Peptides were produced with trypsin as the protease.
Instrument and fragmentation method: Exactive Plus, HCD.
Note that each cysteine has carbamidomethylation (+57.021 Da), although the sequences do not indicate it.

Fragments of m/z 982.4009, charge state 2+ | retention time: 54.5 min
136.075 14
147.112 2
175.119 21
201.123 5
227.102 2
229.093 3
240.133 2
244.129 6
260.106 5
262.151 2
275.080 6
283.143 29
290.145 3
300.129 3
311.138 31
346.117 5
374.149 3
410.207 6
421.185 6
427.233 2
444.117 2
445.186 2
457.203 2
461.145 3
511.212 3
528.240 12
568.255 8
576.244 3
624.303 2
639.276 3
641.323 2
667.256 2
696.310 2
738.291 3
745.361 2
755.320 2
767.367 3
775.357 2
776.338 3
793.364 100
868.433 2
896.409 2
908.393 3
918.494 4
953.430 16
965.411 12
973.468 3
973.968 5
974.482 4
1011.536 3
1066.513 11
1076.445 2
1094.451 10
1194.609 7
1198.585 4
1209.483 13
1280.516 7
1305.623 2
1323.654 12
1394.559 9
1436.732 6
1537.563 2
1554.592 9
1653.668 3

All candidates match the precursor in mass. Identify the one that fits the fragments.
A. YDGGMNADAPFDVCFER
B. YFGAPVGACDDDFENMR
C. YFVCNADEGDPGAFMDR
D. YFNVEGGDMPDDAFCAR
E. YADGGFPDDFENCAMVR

Answer C: YFVCNADEGDPGAFMDR. The counts of b and y ions that match are 1 for A, 4 for B, 17 for C, 4 for D and 1 for E.

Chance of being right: 99%
Marked peaks:
136.075,immonium Y
175.119,y_1
260.106,internal-VC
275.080,internal-CN
283.143,a_2
290.145,y_2
311.138,b_2
346.117,internal-CNA
374.149,internal-VCN
410.207,b_3
421.185,y_3
445.186,internal-VCNA
461.145,internal-CNAD
568.255,y_4
667.256,b_5-NH3
696.310,y_6
738.291,b_6-NH3
755.320,b_6
775.357,y_7-H2O
776.338,y_7-NH3
793.364,y_7
908.393,y_8
965.411,y_9
1076.445,y_10-H2O
1094.451,y_10
1209.483,y_11
1280.516,y_12
1394.559,y_13
1537.563,y_14-NH3
1554.592,y_14
1653.668,y_15